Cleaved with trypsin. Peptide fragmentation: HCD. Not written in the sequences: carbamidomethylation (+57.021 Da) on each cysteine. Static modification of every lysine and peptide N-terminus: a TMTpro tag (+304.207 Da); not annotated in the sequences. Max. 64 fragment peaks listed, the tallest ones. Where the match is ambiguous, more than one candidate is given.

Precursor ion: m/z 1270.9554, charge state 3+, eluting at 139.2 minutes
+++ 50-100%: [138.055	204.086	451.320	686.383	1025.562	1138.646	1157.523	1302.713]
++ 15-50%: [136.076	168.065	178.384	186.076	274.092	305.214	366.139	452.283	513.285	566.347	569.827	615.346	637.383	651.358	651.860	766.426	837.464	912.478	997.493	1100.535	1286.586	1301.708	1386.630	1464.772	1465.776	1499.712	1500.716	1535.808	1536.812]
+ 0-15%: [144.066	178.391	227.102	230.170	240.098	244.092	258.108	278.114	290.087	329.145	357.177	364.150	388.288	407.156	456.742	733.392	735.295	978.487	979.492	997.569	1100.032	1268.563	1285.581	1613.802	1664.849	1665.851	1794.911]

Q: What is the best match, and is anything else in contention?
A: FYAPELLYYAEQYNEILTQCCAEADK - 99%

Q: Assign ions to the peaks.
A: 136.076 imm Y; 227.102 int(PE); 240.098 int(EQ-18); 244.092 int(NE); 258.108 int(EQ); 278.114 int(YN); 305.214 tag ion; 329.145 int(AEQ); 357.177 int(NEI); 364.150 int(YAE); 407.156 int(YNE); 451.320 y1; 452.283 b1; 566.347 y2; 615.346 b2; 637.383 y3; 686.383 b3; 766.426 y4; 837.464 y5; 912.478 b5; 979.492 y6-18; 997.493 y6; 997.569 a6; 1025.562 b6; 1138.646 b7; 1157.523 y7; 1268.563 y8-17; 1285.581 y8; 1286.586 y8 13C; 1301.708 b8; 1302.713 b8 13C; 1386.630 y9; 1464.772 b9; 1465.776 b9 13C; 1499.712 y10; 1500.716 y10 13C; 1535.808 b10; 1536.812 b10 13C; 1664.849 b11; 1665.851 b11 13C

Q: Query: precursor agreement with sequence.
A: Compared with the calculated m/z (1270.9557), the error amounts to -0.3 ppm.

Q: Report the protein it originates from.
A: Albumin (Alb, P07724), residues 173 to 198.